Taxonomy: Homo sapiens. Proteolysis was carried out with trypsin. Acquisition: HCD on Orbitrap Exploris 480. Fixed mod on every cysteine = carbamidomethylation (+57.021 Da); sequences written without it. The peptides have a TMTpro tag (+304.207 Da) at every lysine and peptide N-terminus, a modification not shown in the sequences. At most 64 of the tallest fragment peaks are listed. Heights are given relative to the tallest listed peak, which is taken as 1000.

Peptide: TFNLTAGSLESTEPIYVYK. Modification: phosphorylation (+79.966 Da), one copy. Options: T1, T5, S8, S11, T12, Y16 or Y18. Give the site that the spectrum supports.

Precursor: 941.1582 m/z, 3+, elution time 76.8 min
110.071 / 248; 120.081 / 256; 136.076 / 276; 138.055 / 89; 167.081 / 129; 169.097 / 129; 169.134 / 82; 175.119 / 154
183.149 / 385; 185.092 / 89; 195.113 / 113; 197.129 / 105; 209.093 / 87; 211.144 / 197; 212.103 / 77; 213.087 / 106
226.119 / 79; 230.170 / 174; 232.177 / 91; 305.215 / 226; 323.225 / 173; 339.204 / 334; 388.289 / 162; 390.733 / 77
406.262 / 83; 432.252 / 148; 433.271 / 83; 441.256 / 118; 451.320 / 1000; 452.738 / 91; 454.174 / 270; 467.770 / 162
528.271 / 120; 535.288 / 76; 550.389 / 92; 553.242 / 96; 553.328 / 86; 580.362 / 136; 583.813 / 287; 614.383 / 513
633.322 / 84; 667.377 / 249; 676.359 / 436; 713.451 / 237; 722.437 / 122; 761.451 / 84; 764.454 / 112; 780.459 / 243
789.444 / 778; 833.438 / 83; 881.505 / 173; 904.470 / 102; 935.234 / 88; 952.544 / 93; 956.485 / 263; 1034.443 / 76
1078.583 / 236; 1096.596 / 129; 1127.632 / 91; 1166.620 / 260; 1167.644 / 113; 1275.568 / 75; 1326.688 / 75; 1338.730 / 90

The site of modification is Y16; the peptide is TFNLTAGSLESTEPIY(+79.97)VYK. Modification at Y16 explains y2 at 614.383 and y3 at 713.451; modification at Y18 does not. Ion(s) y6++ at 583.813, y4 at 956.485 and y6 at 1166.620: match for Y16, no match for T12. Take y6++ at 583.813, y4 at 956.485 and y6 at 1166.620: this evidence fits Y16 and not S11.

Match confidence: 99%
Matched peaks:
  451.320 y1
  614.383 y2
  583.813 y6++
  136.076 Y immonium
  454.174 internal-PIY(+79.97)
  956.485 y4
  1166.620 y6
  120.081 F immonium
  667.377 b3
  780.459 b4
  713.451 y3
  1078.583 b8-H2O
  305.215 whole tag
  881.505 b5
  1096.596 b8
  553.242 internal-PIY(+79.97)V
  952.544 b6
  1338.730 b10
  553.328 b2
  406.262 b1
  535.288 y5++